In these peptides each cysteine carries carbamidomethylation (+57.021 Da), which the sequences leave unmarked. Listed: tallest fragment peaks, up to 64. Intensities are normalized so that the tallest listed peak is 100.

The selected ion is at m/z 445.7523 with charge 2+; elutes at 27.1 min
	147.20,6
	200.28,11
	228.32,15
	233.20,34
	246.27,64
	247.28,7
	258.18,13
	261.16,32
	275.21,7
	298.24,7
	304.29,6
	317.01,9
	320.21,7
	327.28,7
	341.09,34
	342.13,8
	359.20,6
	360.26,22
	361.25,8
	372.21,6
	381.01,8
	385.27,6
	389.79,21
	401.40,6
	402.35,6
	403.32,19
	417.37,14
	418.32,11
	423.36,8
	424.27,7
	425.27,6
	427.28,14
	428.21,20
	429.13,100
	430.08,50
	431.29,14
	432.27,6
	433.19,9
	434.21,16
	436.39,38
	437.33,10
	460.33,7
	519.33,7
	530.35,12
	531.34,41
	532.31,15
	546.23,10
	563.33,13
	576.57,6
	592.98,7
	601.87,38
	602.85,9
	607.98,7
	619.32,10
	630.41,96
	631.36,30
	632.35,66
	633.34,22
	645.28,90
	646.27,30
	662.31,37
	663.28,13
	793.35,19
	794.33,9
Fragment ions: {"y1": 147.20, "y2": 246.27, "y3": 361.25, "y4": 460.33, "y5": 531.34, "y6": 630.41, "y7": 793.35, "b2": 261.16, "b3": 360.26, "b5": 530.35, "b6": 645.28, "a2": 233.20, "y5 iso1": 532.31, "y6 iso1": 631.36, "b6 iso1": 646.27, "y7 iso1": 794.33}
Possible sequences:
1) PYVAVDVK	0.99
Molecular formula: C42H67N9O12; Calculated monoisotopic mass: 889.4909 Da; Intensity explained: 40%; Cleavages seen: 7 of 7; Precursor neutral mass: 889.490 Da; Stretches of unproven order: none

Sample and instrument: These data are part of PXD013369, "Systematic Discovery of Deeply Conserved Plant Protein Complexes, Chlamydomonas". The sample derives from Chlamydomonas reinhardtii. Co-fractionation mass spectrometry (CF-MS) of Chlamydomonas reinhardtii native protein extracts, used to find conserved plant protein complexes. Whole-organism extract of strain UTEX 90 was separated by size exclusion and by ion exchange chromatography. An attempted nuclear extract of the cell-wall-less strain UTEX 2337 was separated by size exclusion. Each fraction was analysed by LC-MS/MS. The sample: run type: fraction series; material: whole cells; fraction: 50. The digesting enzyme was trypsin. Fragmentation = CID. Fragment tolerance: 0.5 m/z.